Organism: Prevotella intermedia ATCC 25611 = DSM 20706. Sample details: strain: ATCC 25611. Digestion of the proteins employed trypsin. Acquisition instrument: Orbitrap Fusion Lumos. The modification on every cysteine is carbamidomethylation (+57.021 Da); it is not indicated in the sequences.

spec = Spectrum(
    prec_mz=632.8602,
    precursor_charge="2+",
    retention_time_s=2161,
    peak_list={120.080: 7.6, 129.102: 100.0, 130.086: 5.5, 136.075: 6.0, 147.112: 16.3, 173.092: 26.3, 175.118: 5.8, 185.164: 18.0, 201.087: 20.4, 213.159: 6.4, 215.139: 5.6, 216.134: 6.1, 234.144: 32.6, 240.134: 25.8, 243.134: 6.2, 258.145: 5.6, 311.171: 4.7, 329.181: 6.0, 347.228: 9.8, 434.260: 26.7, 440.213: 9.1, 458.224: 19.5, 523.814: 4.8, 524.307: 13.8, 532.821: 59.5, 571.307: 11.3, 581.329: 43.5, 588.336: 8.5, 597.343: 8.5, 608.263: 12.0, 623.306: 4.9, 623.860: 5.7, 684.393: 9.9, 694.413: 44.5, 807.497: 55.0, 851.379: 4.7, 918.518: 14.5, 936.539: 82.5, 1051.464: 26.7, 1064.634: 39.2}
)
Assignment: AEKELLFSLSK (99%)
Modified residues: none | Theoretical neutral mass: 1263.7075 Da | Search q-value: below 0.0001 | Neutral mass: 1263.706 Da
Fragment matches:
120.080  imm. F
129.102  y1-H2O
130.086  y1-NH3
147.112  y1
173.092  a2
201.087  b2
215.139  internal-EL-CO
216.134  y2-H2O
234.144  y2
240.134  internal-EK-H2O
243.134  internal-EL
258.145  internal-EK
311.171  b3-H2O
329.181  b3
347.228  y3
434.260  y4
440.213  b4-H2O
458.224  b4
523.814  y9-H2O²⁺
524.307  y9-NH3²⁺
532.821  y9²⁺
571.307  b5
581.329  y5
588.336  y10-H2O²⁺
597.343  y10²⁺
623.860  precursor-H2O²⁺
684.393  b6
694.413  y6
807.497  y7
936.539  y8
1064.634  y9